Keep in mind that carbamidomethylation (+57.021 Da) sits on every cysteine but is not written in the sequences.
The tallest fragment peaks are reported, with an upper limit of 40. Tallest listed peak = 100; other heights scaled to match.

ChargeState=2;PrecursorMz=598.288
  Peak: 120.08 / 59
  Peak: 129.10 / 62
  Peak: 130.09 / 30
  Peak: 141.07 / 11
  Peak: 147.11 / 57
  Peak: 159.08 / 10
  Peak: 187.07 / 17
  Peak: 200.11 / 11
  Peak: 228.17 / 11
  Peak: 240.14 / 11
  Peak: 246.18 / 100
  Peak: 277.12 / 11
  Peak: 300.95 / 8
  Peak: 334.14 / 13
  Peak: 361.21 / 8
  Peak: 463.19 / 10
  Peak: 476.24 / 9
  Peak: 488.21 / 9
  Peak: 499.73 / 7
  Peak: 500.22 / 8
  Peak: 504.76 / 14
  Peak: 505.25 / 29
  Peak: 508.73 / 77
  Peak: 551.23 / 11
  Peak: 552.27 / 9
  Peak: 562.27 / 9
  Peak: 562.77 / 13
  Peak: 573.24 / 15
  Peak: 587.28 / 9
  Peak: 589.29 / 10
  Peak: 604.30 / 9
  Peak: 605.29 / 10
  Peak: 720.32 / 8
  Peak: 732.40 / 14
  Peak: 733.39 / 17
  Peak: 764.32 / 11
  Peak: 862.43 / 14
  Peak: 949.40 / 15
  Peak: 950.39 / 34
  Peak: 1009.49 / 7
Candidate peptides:
1. ADFEKEN[Deamidated]DVK (very high)
Modifications: deamidation on N7
Molecular formula: C51H78N12O21
Cleavages seen: 9 of 9
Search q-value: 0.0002
Protein: Maltodextrin-binding protein (RAK27_08035, A0AAW9JVF5)
Organism: Carnobacterium maltaromaticum
Precursor neutral mass: 1194.561 Da
Annotation:
mz,ion
120.08,immonium F
129.10,y1-18
130.09,y1-17
147.11,y1
159.08,a2
187.07,b2
228.17,y2-18
246.18,y2
277.12,internal FE
334.14,b3
361.21,y3
463.19,b4
476.24,y4
488.21,internal KEN[Deamidated]D
505.25,y8^2
562.77,y9^2
587.28,y5-18
589.29,parent-18^2
605.29,y5
720.32,b6
733.39,y6
862.43,y7
950.39,b8
1009.49,y8

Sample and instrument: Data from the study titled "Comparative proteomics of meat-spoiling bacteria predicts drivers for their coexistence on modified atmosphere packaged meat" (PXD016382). Sample details: material: bacterial cells; medium: meat simulation medium; time: exponential growth phase. Protease used: trypsin. Instrument used: Q Exactive HF-X. Fragmentation used: HCD.